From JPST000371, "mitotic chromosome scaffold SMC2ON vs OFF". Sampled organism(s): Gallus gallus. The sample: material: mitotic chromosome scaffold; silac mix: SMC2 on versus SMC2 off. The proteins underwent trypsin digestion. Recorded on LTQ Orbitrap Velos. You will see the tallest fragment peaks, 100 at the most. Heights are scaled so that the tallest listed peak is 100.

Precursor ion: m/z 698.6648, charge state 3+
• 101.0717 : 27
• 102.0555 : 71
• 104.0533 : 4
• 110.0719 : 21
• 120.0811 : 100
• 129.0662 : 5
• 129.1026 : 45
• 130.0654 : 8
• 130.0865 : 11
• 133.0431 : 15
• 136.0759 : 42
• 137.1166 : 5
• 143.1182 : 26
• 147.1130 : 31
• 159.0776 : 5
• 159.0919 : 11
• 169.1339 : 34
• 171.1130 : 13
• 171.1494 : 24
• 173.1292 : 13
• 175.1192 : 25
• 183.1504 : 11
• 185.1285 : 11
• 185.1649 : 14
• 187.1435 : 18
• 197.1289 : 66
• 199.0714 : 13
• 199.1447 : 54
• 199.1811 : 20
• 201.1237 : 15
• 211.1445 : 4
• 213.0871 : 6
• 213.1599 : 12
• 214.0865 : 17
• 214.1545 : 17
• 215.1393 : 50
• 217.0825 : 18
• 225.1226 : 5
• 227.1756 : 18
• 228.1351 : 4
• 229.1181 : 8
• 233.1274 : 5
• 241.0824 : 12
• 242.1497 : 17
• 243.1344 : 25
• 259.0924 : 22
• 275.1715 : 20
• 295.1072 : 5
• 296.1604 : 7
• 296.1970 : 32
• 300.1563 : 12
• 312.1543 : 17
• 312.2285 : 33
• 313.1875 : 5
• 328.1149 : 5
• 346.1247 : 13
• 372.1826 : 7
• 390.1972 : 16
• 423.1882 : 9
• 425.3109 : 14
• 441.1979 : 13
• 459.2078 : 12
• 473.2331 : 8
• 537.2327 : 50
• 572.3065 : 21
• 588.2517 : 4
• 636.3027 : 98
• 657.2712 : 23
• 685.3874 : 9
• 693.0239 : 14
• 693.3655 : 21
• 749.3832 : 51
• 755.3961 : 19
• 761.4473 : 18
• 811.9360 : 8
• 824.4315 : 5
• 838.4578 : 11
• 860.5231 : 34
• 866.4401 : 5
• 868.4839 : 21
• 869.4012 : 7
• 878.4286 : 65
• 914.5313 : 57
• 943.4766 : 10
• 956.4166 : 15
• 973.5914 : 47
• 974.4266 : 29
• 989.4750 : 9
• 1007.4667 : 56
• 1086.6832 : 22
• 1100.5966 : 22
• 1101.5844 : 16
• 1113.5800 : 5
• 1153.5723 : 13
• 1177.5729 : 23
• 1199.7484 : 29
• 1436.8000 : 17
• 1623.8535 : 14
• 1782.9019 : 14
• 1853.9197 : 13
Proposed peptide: ELSEESLEGLEEIVM(ox)DGAK
Certainty: very strong
PTMs: oxidation on M15
Elemental formula: C87H144N20O37S
Share of listed intensity explained: 40%
Bonds covered: 13 of 18
Neutral mass: 2092.973 Da
Residues the ladder does not order: E1-L2, S3-E4, S6-E8, G17-A18
Explained peaks:
102.0555: a1
104.0533: immonium M
129.1026: y1-H2O
130.0865: y1-NH3
147.1130: y1
201.1237: y2-NH3
215.1393: a2
225.1226: b2-H2O
243.1344: b2
275.1715: y3
300.1563: internal LEG
312.1543: b3-H2O
328.1149: internal SEE-H2O
346.1247: internal SEE
372.1826: y4-H2O
390.1972: y4
441.1979: b4-H2O
459.2078: b4
473.2331: y5-CH4SO
537.2327: y5
572.3065: y6-CH4SO
588.2517: b5
636.3027: y6
657.2712: b6-H2O
685.3874: y7-CH4SO
749.3832: y7
878.4286: y8
943.4766: y9-CH4SO
956.4166: b9-H2O
974.4266: b9
1007.4667: y9
1113.5800: y11-CH4SO
1177.5729: y11